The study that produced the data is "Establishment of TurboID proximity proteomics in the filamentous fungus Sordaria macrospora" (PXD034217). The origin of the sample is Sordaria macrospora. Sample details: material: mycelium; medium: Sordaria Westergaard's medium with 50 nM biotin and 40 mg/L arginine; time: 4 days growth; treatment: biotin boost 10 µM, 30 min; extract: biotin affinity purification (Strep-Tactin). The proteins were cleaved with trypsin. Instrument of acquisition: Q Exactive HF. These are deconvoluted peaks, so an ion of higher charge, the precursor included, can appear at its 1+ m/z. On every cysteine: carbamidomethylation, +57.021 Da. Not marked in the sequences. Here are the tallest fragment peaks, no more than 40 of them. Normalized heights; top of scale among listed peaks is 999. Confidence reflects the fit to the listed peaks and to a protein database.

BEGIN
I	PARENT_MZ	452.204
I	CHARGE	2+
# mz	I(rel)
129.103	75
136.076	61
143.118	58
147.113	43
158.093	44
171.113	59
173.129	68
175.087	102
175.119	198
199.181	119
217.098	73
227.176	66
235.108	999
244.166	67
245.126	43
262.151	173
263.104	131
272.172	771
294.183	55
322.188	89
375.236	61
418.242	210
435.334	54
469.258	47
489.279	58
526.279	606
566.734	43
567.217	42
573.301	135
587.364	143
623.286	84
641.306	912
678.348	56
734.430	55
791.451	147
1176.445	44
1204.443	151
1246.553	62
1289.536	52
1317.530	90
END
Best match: DFDGFFR
Match confidence: confident
Mods: none
Chemical formula: C43H54N10O12
Calculated monoisotopic mass: 902.3923 Da
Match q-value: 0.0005
Precursor neutral mass: 902.393 Da
Stretches of unproven order: D1-F2
Explained peaks:
175.119 → y1+
322.188 → y2+
469.258 → y3+
526.279 → y4+
641.306 → y5+
263.104 → b2+
158.093 → y1-NH3+
235.108 → a2+